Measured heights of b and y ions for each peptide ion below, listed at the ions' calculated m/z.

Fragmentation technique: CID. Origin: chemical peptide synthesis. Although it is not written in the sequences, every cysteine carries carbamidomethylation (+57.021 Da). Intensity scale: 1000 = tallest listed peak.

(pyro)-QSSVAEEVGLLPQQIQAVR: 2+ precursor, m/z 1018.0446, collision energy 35
345.224 (20) <y3>, 385.172 (30) <b4>, 456.209 (50) <b5>, 473.283 (50) <y4>, 526.814 (10) <y9 2+>, 583.356 (10) <y10 2+>, 585.251 (50) <b6>, 586.367 (30) <y5>,
611.867 (10) <y11 2+>, 714.294 (110) <b7>, 725.922 (20) <y13 2+>, 790.444 (80) <y14 2+>, 813.362 (140) <b8>, 825.962 (20) <y15 2+>, 842.484 (50) <y7>, 870.384 (300) <b9>,
875.497 (50) <y16 2+>, 919.013 (30) <y17 2+>, 939.537 (1000) <y8>, 962.529 (70) <y18 2+>, 983.468 (490) <b10>, 1052.621 (500) <y9>, 1096.552 (390) <b11>, 1165.705 (50) <y10>,
1193.605 (10) <b12>, 1222.727 (170) <y11>, 1321.795 (50) <y12>, 1449.722 (20) <b14>, 1450.838 (30) <y13>, 1562.806 (30) <b15>, 1579.880 (10) <y14>, 1690.865 (10) <b16>,
1860.970 (40) <b18>

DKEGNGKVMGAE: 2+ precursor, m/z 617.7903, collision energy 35
219.098 (30) <y2>, 244.129 (170) <b2>, 276.119 (70) <y3>, 373.172 (270) <b3>, 407.159 (180) <y4>, 430.193 (60) <b4>, 431.708 (40) <y9 2+>, 480.234 (150) <b9 2+>,
506.228 (190) <y5>, 508.745 (100) <b10 2+>, 544.236 (550) <b5>, 560.277 (1000) <y11 2+>, 601.258 (100) <b6>, 634.323 (40) <y6>, 691.344 (200) <y7>, 729.353 (170) <b7>,
805.387 (90) <y8>, 828.421 (260) <b8>, 862.409 (730) <y9>, 959.461 (410) <b9>, 991.451 (650) <y10>, 1016.483 (70) <b10>, 1087.520 (50) <b11>

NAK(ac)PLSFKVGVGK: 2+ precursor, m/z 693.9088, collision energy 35
204.134 (10) <y2>, 303.203 (10) <y3>, 356.193 (370) <b3>, 360.224 (20) <y4>, 411.248 (10) <y8 2+>, 459.293 (20) <y5>, 516.316 (30) <y10 2+>, 566.330 (30) <b5>,
587.388 (50) <y6>, 592.345 (50) <b11 2+>, 601.369 (350) <y11 2+>, 620.856 (20) <b12 2+>, 636.887 (30) <y12 2+>, 734.456 (30) <y7>, 800.430 (10) <b7>, 821.488 (60) <y8>,
934.572 (20) <y9>, 1027.594 (10) <b9>, 1031.625 (1000) <y10>, 1183.683 (40) <b11>, 1240.705 (30) <b12>

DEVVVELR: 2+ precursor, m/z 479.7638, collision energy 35
175.119 (30) <y1>, 245.077 (630) <b2>, 288.203 (90) <y2>, 344.145 (610) <b3>, 357.729 (120) <y6 2+>, 417.246 (280) <y3>, 422.250 (20) <y7 2+>, 443.214 (590) <b4>,
516.314 (790) <y4>, 542.282 (180) <b5>, 615.382 (1000) <y5>, 671.325 (70) <b6>, 714.451 (760) <y6>, 784.409 (40) <b7>

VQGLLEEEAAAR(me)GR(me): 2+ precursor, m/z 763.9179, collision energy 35
228.134 (110) <b2>, 246.156 (190) <y2>, 285.156 (420) <b3>, 379.717 (300) <y7 2+>, 398.240 (130) <b4>, 416.273 (100) <y3>, 444.238 (490) <y8 2+>, 487.310 (100) <y4>,
508.760 (110) <y9 2+>, 511.324 (130) <b5>, 558.347 (110) <y5>, 565.302 (170) <y10 2+>, 621.844 (270) <y11 2+>, 629.384 (780) <y6>, 640.366 (160) <b6>, 641.344 (190) <b12 2+>,
650.354 (1000) <y12 2+>, 669.854 (120) <b13 2+>, 714.384 (190) <y13 2+>, 758.427 (40) <y7>, 769.409 (40) <b7>, 887.469 (310) <y8>, 898.452 (110) <b8>, 969.489 (120) <b9>,
1016.512 (160) <y9>, 1040.526 (50) <b10>, 1111.563 (80) <b11>, 1129.596 (160) <y10>, 1242.680 (10) <y11>, 1281.680 (190) <b12>, 1299.702 (70) <y12>, 1338.701 (210) <b13>

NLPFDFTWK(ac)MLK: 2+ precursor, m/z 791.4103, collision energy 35
391.237 (20) <y3>, 555.786 (10) <y8 2+>, 561.343 (40) <y4>, 587.282 (30) <b5>, 661.816 (20) <b10 2+>, 677.847 (1000) <y10 2+>, 718.358 (10) <b11 2+>, 734.351 (50) <b6>,
747.422 (60) <y5>, 835.398 (10) <b7>, 848.470 (30) <y6>, 995.538 (60) <y7>, 1021.478 (10) <b8>, 1110.565 (40) <y8>, 1191.583 (20) <b9>, 1257.634 (20) <y9>,
1322.624 (10) <b10>, 1354.686 (190) <y10>, 1435.708 (30) <b11>

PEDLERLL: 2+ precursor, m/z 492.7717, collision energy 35
227.103 (230) <b2>, 245.186 (40) <y2>, 342.130 (200) <b3>, 370.682 (180) <b6 2+>, 379.724 (20) <y6 2+>, 401.287 (130) <y3>, 427.224 (380) <b7 2+>, 444.245 (30) <y7 2+>,
455.214 (140) <b4>, 530.330 (240) <y4>, 584.256 (50) <b5>, 643.414 (240) <y5>, 740.357 (90) <b6>, 758.441 (1000) <y6>, 853.441 (50) <b7>, 887.483 (270) <y7>